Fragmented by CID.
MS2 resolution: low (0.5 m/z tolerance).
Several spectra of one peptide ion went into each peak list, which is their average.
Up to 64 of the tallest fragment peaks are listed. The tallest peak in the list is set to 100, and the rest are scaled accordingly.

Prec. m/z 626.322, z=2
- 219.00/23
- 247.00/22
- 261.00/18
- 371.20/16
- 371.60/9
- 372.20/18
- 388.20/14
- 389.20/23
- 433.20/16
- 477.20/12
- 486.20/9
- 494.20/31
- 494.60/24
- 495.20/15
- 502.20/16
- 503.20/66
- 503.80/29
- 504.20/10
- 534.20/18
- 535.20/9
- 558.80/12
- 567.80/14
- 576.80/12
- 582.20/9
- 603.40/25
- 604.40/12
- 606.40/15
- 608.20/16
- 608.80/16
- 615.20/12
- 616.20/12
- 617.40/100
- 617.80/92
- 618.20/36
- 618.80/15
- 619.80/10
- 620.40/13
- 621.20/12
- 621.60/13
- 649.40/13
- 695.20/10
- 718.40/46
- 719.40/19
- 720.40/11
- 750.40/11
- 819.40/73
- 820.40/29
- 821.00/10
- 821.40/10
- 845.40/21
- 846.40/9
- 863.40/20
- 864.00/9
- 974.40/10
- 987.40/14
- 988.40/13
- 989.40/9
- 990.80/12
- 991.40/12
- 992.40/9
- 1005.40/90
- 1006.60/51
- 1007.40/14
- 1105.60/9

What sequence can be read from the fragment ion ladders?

The 2+ precursor ion, m/z 626.322, has neutral mass 1250.629 Da.

Stepping through the y ions from the C-terminus, beginning from water plus a proton (19.018):
y2 261.00: +241.98 = a gap (could be E + L/I, or K/Q + N, in either order)
y3 389.20: +128.20 = K/Q
y4 502.20: +113.00 = L/I
y5 603.40: +101.20 = T
y6 718.40: +115.00 = D
y7 819.40: +101.00 = T
y8 1005.40: +186.00 = W
From the final y ion to the full peptide (MH+): 246.24 = a gap (could be D + M, or F + V, or M(+15.99) + V, in either order)

b series read N-terminus first; origin at a proton (1.007):
b2 247.00: +245.99 = a gap (could be D + M, or F + V, or M(+15.99) + V, in either order)
b3 433.20: +186.20 = W
b4 534.20: +101.00 = T
b5 649.40: +115.20 = D
b6 750.40: +101.00 = T
b7 863.40: +113.00 = L/I
b8 991.40: +128.00 = K/Q
b9 1105.60: +114.20 = N
Whole peptide (MH+, less water) minus the last b ion: 128.03 = K/Q

So far the sequence reads [245.99]WTDTL(K/Q)N(K/Q), with masses in place of the unread parts. Mass does not tell L from I, so L stands for either.

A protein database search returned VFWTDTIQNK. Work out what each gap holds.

245.99: VF, 246.137 by calculation
Calculated mass 1250.630 Da; observed 1250.629 Da.

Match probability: 0.99
Peak identities:
617.40 → precursor-H2O++
1005.40 → y8+
819.40 → y7+
503.20 → y8++
1006.60 → y8+ 13C
718.40 → y6+
494.20 → y8-H2O++
820.40 → y7+ 13C
603.40 → y5+
389.20 → y3+
247.00 → b2+
845.40 → b7-H2O+
863.40 → b7+
719.40 → y6+ 13C
534.20 → b4+
372.20 → y3-NH3+
261.00 → y2+
433.20 → b3+
502.20 → y4+
371.20 → y3-H2O+
649.40 → b5+
604.40 → y5+ 13C
991.40 → b8+
576.80 → y9++
750.40 → b6+
974.40 → b8-NH3+
992.40 → b8+ 13C
846.40 → b7-H2O+ 13C
1105.60 → b9+